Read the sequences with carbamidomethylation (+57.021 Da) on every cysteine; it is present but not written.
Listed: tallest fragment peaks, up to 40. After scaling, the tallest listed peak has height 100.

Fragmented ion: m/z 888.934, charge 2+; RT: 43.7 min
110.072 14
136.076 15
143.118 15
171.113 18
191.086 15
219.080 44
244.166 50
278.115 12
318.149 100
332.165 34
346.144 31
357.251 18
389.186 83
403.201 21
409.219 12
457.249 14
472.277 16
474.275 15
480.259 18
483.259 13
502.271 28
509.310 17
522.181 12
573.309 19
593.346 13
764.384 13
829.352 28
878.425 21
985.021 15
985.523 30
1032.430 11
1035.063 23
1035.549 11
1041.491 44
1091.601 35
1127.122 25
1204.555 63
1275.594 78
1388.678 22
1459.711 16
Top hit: AVM(ox)ALAYYNYEDLPK (99%)
Modifications: oxidation on M3; Molecular formula: C82H121N17O25S; Theoretical neutral mass: 1775.8440 Da; Explained intensity: 73%; Backbone bonds with an ion: 11 of 14; Order not shown by the fragments: A1-V2, Y10-E11, P14-K15
Peak labels:
* 136.076 = Imm-Y
* 143.118 = a2
* 171.113 = b2
* 191.086 = internal M(ox)A-CO
* 219.080 = internal M(ox)A
* 244.166 = y2
* 278.115 = internal YN
* 318.149 = b3
* 332.165 = internal M(ox)AL
* 357.251 = y3
* 389.186 = b4
* 403.201 = internal M(ox)ALA
* 472.277 = y4
* 474.275 = a5
* 502.271 = b5
* 509.310 = b6-CH4SO
* 522.181 = internal NYED
* 573.309 = b6
* 764.384 = y6
* 878.425 = y7
* 1041.491 = y8
* 1204.555 = y9
* 1275.594 = y10
* 1388.678 = y11
* 1459.711 = y12

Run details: Sample origin: Homo sapiens. MS/MS fragmentation: HCD.